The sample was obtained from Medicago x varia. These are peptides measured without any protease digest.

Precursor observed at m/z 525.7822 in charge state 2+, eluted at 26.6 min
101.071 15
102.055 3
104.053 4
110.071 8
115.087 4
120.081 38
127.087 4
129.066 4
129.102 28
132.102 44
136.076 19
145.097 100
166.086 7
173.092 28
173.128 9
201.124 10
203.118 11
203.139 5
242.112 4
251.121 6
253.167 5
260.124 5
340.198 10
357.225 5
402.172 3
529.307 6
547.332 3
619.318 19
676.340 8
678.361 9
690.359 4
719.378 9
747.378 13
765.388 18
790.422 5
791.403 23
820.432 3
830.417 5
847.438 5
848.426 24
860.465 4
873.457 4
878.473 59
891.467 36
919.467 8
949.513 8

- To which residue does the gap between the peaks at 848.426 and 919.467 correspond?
  The gap is 71.041, which matches alanine (A), residue mass 71.037.

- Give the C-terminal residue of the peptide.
  Leucine or isoleucine (L/I)

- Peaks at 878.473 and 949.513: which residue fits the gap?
  The gap equals 71.040 and corresponds to alanine (A), which has a residue mass of 71.037.

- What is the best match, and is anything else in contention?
  1. TASLRFDGAL | firm

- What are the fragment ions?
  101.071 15 internal GA-CO
102.055 3 unassigned
104.053 4 unassigned
110.071 8 unassigned
115.087 4 unassigned
120.081 38 imm F
127.087 4 unassigned
129.066 4 internal GA
129.102 28 unassigned
132.102 44 y1
136.076 19 unassigned
145.097 100 a2
166.086 7 unassigned
173.092 28 b2
173.128 9 internal SL-CO
201.124 10 internal SL
203.118 11 unassigned
203.139 5 y2
242.112 4 b3-H2O
251.121 6 unassigned
253.167 5 unassigned
260.124 5 b3
340.198 10 unassigned
357.225 5 internal SLR
402.172 3 unassigned
529.307 6 b5
547.332 3 unassigned
619.318 19 unassigned
676.340 8 unassigned
678.361 9 y6
690.359 4 unassigned
719.378 9 unassigned
747.378 13 unassigned
765.388 18 unassigned
790.422 5 unassigned
791.403 23 b7
820.432 3 a8
830.417 5 b8-H2O
847.438 5 unassigned
848.426 24 b8
860.465 4 y8-H2O
873.457 4 unassigned
878.473 59 y8
891.467 36 a9
919.467 8 b9
949.513 8 y9

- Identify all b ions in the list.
  b2, b3, b5, b7, b8 and b9.

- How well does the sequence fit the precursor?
  A theoretical m/z of 525.7826 puts the error at -0.7 ppm.

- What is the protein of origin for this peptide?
  Tubulin alpha chain (11415454, G7JFB0, Medicago truncatula), residues 239 to 248; number of other genes with the same peptide: 2.